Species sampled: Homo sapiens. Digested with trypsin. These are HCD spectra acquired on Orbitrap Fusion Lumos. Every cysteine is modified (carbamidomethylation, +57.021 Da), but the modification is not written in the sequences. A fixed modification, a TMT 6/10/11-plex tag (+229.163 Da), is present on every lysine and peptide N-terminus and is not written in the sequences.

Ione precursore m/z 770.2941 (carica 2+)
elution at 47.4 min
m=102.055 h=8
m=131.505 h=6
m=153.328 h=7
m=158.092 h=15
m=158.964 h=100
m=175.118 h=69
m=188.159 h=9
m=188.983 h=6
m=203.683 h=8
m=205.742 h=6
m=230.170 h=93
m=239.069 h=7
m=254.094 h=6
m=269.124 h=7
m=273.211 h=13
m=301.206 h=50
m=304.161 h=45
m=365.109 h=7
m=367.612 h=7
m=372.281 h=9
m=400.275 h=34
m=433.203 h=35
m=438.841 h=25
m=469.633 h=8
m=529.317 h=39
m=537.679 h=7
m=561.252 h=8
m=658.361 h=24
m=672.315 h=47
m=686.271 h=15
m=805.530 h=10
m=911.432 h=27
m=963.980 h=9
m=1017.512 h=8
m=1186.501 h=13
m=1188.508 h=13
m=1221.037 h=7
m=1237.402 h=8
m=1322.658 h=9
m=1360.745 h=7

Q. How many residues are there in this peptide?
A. 10 residues.

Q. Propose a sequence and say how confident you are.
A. {"AVEES[Phospho]S[Phospho]DEER": 0.99}

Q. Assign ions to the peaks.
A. 102.055 -> imm(E); 158.092 -> y1-NH3; 175.118 -> y1; 230.170 -> tag ion; 273.211 -> a1; 301.206 -> b1; 304.161 -> y2; 372.281 -> a2; 400.275 -> b2; 433.203 -> y3; 529.317 -> b3; 658.361 -> b4

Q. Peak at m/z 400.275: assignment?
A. The ion observed at m/z 400.275 is b2. It represents the first 2 residues (AV), charge 1+.